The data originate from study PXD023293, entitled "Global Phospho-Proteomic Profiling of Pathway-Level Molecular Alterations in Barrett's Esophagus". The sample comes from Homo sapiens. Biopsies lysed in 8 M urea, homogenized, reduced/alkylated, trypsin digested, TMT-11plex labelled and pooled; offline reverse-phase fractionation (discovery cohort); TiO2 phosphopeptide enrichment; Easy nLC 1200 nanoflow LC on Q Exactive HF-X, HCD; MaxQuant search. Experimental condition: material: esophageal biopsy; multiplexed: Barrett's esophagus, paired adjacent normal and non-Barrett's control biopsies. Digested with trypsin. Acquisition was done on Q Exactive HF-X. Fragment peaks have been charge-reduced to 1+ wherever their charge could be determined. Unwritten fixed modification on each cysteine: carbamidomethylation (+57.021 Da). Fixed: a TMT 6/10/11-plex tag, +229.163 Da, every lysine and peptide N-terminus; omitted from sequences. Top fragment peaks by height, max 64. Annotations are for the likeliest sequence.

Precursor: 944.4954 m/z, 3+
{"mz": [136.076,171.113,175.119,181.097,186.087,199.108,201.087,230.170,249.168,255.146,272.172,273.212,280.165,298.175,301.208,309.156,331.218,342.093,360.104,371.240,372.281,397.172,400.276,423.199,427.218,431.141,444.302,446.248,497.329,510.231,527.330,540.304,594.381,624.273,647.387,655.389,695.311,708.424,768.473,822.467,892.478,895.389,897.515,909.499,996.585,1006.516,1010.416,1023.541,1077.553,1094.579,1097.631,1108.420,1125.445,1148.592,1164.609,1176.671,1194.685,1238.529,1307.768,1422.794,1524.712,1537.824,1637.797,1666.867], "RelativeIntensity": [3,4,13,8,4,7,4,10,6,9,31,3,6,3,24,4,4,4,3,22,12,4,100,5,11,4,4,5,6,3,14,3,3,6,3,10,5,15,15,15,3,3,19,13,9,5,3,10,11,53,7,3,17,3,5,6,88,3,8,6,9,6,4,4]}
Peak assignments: {"175.119": "y1 +R", "272.172": "y2 +P", "371.240": "y3 +V", "527.330": "y5 +GV", "655.389": "y6 +Q", "768.473": "y7 +L", "897.515": "y8 +E", "996.585": "y9 +V", "1097.631": "y10 +T", "1194.685": "y11 +P", "1307.768": "y12 +L", "1422.794": "y13 +D", "1537.824": "y14 +D", "1666.867": "y15 +E", "301.208": "b1 +A", "400.276": "b2 +V", "497.329": "b3 +P", "594.381": "b4 +P", "708.424": "b5 +N", "822.467": "b6 +N", "909.499": "b7 +S", "1023.541": "b8 +N", "1094.579": "b9 +A", "1524.712": "b13", "1637.797": "b14 +L", "255.146": "y2-NH3", "1176.671": "y11-H2O", "892.478": "b7-NH3", "1006.516": "b8-NH3", "1077.553": "b9-NH3", "1148.592": "b10-NH3", "273.212": "a1", "372.281": "a2", "171.113": "int PT-CO", "181.097": "int PT-H2O", "186.087": "int NA", "199.108": "int PT", "201.087": "int AE", "280.165": "int PTV-H2O", "298.175": "int PTV", "309.156": "int PPN", "342.093": "int EDD-H2O", "360.104": "int EDD", "423.199": "int PPNN", "427.218": "int DLPT", "431.141": "int AEDD", "510.231": "int PPNNS", "540.304": "int PTVEL", "624.273": "int PPNNSN", "230.170": "cleaved tag"}
Rank 1: AVPPNNSNAAEDDLPTVELQGVVPR, probability 99%
Modified residues: only the fixed ones
From protein: Coagulation factor XIII A chain (F13A1, P00488)
Protein positions: 14-38
Species: Homo sapiens